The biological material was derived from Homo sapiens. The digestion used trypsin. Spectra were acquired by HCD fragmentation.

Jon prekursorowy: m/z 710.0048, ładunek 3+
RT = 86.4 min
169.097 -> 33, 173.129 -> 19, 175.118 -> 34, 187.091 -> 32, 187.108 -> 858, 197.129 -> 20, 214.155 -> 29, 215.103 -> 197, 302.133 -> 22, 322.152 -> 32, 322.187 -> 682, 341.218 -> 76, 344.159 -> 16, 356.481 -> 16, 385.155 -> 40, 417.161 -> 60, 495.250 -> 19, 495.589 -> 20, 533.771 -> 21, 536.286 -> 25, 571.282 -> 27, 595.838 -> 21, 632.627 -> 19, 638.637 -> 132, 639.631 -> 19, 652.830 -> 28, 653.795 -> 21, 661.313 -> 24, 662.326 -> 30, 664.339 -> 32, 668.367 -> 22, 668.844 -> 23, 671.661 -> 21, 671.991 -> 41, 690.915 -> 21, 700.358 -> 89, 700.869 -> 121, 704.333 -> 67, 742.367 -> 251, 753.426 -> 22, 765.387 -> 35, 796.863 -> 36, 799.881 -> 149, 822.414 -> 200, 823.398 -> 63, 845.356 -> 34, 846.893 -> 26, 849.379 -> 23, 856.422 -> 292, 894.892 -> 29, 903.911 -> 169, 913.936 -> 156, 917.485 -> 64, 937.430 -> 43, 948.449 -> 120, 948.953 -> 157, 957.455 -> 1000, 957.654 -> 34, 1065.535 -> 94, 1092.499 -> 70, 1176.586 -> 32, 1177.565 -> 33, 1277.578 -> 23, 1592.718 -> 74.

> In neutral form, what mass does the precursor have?
(m/z − 1.00728) × 3 = 2126.993 Da.

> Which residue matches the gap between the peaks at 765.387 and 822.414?
Gap of 57.027 observed, consistent with residue mass 57.021 for glycine (G).

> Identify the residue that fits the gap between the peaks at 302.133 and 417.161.
Gap 115.028: aspartate (D), residue mass 115.027.

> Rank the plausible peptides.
{"DVSDLDFRDKDGTQVDFR": 0.99}

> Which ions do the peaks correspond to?
957.455 is y16++, 187.108 is a2, 322.187 is y2, 856.422 is y14++, 742.367 is y12++, 822.414 is y7, 215.103 is b2, 903.911 is b16++, 948.953 is y16-NH3++, 913.936 is y15++, 799.881 is y13++, 638.637 is y16+++, 948.449 is b8, 1065.535 is y9, 1592.718 is b14, 704.333 is precursor-NH3+++, 417.161 is b4, 937.430 is y8, 671.991 is y17+++ isotope, 796.863 is b14++, 765.387 is y6, 175.118 is y1, 664.339 is y5, 536.286 is y4, 302.133 is b3, 653.795 is b11++, 671.661 is y17+++